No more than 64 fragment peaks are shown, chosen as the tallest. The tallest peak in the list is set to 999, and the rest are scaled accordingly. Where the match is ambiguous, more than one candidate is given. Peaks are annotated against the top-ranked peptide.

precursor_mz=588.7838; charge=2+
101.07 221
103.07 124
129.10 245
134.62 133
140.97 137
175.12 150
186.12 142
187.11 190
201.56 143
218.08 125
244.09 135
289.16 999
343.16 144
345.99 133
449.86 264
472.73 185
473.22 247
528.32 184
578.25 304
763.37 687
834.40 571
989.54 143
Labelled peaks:
mz,ion
175.12,y1 +R
289.16,y2 +N
578.25,y5 +SSD
763.37,y7 +GK
834.40,y8 +A
343.16,b3 +VDQ
472.73,y9-H2O^2
473.22,y9-NH3^2
187.11,a2
186.12,internal-GK
244.09,internal-DQ
101.07,immonium Q
Proposed peptide: VDQAGKSSDNR (very strong)
Modifications: none
Molecular formula: C45H77N17O20
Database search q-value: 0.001
Measured neutral mass: 1175.553 Da
Stretches of unproven order: V1-Q3, G5-K6, S7-D9

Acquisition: organism=Homo sapiens. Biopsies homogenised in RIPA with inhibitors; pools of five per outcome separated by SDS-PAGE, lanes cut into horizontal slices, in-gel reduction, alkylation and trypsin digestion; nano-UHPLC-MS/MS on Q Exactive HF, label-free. The sample: run type: fraction series; material: kidney cortex biopsy, pooled; fraction: gel slice 21. Protease: trypsin. Mass spectrometer: Q Exactive HF.